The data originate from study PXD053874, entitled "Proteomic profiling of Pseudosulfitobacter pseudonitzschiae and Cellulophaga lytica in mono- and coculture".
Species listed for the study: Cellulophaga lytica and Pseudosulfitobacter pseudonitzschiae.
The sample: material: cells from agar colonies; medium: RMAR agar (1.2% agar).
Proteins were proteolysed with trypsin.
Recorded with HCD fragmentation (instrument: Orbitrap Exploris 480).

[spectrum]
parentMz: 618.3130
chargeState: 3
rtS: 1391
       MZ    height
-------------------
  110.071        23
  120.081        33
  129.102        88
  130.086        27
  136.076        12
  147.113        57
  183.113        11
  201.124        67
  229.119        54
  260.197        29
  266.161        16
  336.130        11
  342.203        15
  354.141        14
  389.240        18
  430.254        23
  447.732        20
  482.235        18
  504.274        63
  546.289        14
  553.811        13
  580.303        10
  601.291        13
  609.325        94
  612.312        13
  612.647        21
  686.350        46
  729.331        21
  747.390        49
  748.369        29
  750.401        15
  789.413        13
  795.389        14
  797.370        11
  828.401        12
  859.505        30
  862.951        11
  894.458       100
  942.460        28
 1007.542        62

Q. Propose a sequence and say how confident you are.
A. DTHKPGFKFNEYELK
Reliability: 0.99

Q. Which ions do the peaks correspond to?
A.
Imm-H	110.071
Imm-F	120.081
y1-H2O	129.102
y1-NH3	130.086
Imm-Y	136.076
y1	147.113
y2	260.197
internal HK	266.161
b3-H2O	336.130
b3	354.141
y3	389.240
b8-NH3++	447.732
b4	482.235
y13+++	546.289
precursor-H2O+++	612.312
precursor-H2O+++ isotope	612.647
y11++	686.350
y12++	750.401
y6	795.389
b13++	797.370
y7	942.460